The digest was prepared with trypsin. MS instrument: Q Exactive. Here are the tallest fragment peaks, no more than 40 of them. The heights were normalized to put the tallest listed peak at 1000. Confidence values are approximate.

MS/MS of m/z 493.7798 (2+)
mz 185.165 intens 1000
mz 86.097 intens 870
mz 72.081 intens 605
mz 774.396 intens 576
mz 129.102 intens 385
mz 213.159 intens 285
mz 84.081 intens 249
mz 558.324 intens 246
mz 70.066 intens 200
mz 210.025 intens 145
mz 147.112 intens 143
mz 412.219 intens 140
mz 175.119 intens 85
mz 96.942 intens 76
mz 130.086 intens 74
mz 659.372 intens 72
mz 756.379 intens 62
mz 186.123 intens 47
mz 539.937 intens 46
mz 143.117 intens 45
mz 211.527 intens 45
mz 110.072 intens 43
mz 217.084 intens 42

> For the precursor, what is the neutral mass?
The m/z less the proton mass (1.00728), all multiplied by 2, is 985.545 Da.

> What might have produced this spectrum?
VIDTPEGKK, 99%

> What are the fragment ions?
- imm P, 70.066
- imm V, 72.081
- imm K-NH3, 84.081
- imm L/I, 86.097
- y1-H2O, 129.102
- y1-NH3, 130.086
- y1, 147.112
- a2, 185.165
- internal-GK, 186.123
- b2, 213.159
- internal-DT, 217.084
- internal-PEGK, 412.219
- y5, 558.324
- y6, 659.372
- y7, 774.396